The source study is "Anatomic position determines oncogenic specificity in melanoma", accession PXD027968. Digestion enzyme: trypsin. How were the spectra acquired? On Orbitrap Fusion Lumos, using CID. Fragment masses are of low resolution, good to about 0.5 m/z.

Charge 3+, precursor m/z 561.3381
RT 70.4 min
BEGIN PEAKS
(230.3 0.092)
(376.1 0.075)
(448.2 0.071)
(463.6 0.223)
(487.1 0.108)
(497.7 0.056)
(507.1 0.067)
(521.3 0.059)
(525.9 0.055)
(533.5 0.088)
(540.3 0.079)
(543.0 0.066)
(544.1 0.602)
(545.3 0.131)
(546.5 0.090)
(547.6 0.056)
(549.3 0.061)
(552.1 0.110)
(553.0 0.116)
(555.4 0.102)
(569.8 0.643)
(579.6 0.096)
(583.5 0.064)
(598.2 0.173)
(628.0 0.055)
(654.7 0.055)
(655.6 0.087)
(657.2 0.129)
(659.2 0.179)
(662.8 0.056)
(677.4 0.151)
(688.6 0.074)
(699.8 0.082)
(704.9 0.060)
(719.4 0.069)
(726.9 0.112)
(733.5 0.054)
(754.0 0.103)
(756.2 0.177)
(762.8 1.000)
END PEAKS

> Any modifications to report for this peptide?
Yes, a TMT 6/10/11-plex tag on the N-terminus, dehydration on E10 and a TMT 6/10/11-plex tag on K11.

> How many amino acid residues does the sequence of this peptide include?
Peptide length = 11 residues.

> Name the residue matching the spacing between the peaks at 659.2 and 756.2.
The gap comes to 97.0. The residue that fits is proline (P), residue mass 97.1.

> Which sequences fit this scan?
[TMT6plex]-VNTLIRPDGE[Dehydrated]K[TMT6plex]
Posterior probability: 85%

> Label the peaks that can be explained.
376.1 -> y1, 487.1 -> y2, 659.2 -> y4, 756.2 -> y5, 677.4 -> y10²⁺, 657.2 -> b4, 463.6 -> b6²⁺, 598.2 -> b9²⁺, 544.1 -> y3 or b3, 569.8 -> y8²⁺ or b8²⁺, 555.4 -> parent-H2O³⁺

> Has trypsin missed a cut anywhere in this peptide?
No site was missed.

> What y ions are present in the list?
y1, y2, y4, y5 and y10.

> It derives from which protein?
Large ribosomal subunit protein uL23 (RPL23A, P62750), residues 124 to 134.